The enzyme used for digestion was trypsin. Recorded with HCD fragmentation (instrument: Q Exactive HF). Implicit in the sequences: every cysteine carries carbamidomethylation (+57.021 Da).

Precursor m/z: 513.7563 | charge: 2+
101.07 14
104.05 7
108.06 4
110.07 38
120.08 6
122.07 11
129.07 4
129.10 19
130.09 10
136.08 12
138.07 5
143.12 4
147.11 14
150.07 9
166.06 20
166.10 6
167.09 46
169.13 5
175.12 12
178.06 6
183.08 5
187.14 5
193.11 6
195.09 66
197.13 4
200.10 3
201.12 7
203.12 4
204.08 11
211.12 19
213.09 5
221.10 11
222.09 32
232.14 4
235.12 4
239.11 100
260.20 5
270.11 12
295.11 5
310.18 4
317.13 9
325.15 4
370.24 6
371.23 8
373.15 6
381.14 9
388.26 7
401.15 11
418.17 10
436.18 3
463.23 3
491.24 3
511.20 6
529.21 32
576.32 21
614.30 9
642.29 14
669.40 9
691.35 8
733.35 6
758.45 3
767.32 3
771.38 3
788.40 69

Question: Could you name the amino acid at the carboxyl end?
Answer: Residue: lysine (K).

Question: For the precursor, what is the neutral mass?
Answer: Neutral mass = 2 × (m/z − 1.00728) = 1025.498 Da.

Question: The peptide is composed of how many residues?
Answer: 9 amino acid residues.

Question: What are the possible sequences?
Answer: THPDGMQIK
Confidence in the match: 0.99

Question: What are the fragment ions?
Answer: 101.07 imm(Q), 104.05 imm(M), 110.07 imm(H), 129.10 y1-H2O, 130.09 y1-NH3, 147.11 y1, 211.12 a2, 221.10 b2-H2O, 239.11 b2, 260.20 y2, 270.11 int PDG, 317.13 int GMQ, 370.24 y3-H2O, 371.23 y3-NH3, 388.26 y3, 401.15 int PDGM, 463.23 y8 2+, 529.21 int PDGMQ, 576.32 y5, 642.29 int PDGMQI, 691.35 y6, 767.32 b7, 771.38 y7-NH3, 788.40 y7

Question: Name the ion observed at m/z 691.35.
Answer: The ion observed at m/z 691.35 is y6. It represents the last 6 residues (DGMQIK), charge 1+.

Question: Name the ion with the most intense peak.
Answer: m/z 239.11: b2, the first 2 residues (TH), charge 1+.